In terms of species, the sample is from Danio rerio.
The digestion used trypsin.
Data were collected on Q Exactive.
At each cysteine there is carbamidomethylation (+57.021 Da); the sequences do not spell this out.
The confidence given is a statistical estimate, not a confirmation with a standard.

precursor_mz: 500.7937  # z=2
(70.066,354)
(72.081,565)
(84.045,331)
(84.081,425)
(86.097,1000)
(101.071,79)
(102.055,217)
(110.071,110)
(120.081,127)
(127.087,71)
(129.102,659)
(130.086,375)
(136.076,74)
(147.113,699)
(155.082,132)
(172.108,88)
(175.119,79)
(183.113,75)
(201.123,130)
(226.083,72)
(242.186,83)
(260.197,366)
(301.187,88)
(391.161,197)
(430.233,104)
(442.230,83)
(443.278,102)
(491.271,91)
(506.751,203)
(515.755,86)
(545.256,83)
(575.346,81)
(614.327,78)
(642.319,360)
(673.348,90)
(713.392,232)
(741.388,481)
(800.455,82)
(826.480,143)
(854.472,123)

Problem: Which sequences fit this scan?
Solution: DRAEGLVLK - 0.99

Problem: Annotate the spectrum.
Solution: 147.113 y1 +K, 260.197 y2 +L, 443.278 y8++, 642.319 b6, 741.388 b7 +V, 854.472 b8 +L, 129.102 y1-H2O, 130.086 y1-NH3, 242.186 y2-H2O, 614.327 a6, 713.392 a7, 826.480 a8, 72.081 imm V, 84.045 imm E-H2O, 84.081 imm K-NH3, 86.097 imm L/I, 102.055 imm E